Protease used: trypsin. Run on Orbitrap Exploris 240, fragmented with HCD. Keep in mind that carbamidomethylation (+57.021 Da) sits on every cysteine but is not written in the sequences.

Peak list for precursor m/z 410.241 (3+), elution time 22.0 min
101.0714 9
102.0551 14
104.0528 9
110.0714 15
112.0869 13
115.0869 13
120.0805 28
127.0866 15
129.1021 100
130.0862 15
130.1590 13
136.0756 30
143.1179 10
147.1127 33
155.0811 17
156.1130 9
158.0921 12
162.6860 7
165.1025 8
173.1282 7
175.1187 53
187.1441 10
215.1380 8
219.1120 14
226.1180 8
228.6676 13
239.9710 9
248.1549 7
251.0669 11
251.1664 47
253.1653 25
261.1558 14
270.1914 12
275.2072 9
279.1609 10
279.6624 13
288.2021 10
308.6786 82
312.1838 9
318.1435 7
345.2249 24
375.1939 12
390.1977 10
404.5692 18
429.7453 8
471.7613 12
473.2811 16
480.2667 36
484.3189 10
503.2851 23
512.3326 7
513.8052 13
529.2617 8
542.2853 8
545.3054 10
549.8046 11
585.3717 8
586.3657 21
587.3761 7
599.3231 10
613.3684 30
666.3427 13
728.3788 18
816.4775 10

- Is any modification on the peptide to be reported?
  No, none to report.

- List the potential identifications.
  LRTLEDRGIR (high)

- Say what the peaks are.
  imm(E)	102.0551
imm(R-NH3)	112.0869
b2-NH3²⁺	127.0866
y1-NH3	158.0921
y1	175.1187
y4²⁺	251.1664
b2-NH3	253.1653
b2	270.1914
y2	288.2021
y5²⁺	308.6786
y3	345.2249
precursor-NH3³⁺	404.5692
y7²⁺	429.7453
y8-NH3²⁺	471.7613
y8²⁺	480.2667
b4	484.3189
y9-NH3²⁺	549.8046
a5	585.3717
y5-NH3	599.3231
b5	613.3684
y6-NH3	728.3788

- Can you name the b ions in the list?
  b2, b4 and b5.

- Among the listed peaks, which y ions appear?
  y1, y2, y3, y4, y5, y7 and y8.

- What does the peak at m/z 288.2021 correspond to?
  The m/z 288.2021 peak is y2, meaning the last 2 residues (IR), charge 1+.